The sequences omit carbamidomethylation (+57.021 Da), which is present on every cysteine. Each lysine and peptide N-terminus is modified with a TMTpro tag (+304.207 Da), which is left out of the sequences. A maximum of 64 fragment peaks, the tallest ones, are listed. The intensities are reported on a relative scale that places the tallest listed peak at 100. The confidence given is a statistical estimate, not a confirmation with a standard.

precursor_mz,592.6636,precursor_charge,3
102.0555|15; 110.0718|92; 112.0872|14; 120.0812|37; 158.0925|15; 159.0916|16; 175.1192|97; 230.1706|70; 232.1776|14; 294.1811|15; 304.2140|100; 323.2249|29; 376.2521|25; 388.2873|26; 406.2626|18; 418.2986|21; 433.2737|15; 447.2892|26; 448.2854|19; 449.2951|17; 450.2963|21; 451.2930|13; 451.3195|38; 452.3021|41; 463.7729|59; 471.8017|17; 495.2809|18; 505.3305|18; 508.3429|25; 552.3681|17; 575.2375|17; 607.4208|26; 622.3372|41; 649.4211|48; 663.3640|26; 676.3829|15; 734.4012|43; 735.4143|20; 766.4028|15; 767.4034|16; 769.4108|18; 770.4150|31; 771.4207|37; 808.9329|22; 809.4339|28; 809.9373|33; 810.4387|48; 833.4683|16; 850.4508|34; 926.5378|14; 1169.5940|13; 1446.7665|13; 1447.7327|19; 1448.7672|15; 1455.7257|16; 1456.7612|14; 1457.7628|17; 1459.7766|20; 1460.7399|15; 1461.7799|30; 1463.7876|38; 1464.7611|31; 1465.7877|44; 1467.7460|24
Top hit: TSELDGFDKR
Probability correct: 99%
Close rivals: none found
Share of listed intensity explained: 27%; Bonds covered: 6 of 9; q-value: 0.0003; Residues the ladder does not order: S2-E3, G6-D8
Fragment assignments:
175.1192 → y1+
607.4208 → y2+
304.2140 → y2++
926.5378 → y5+
463.7729 → y5++
406.2626 → b1+
622.3372 → b3+
735.4143 → b4+
850.4508 → b5+
158.0925 → y1-NH3+
102.0555 → E immonium
112.0872 → R-NH3 immonium
120.0812 → F immonium
Looks chimeric with: QTEAVPPVPTK, charge 3, m/z 592.36; its peaks: y1+ 451.3195, y2+ 552.3681, y3+ 649.4211, b3+ 663.3640, b4+ 734.4012, b5+ 833.4683

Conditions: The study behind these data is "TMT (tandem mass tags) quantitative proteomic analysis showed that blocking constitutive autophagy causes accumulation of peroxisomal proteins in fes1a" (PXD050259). The sample is from Arabidopsis thaliana. Sample conditions: material: seedlings; medium: MS solid medium. Proteins were cut into peptides with trypsin. Instrument: Q Exactive HF (fragmentation by HCD).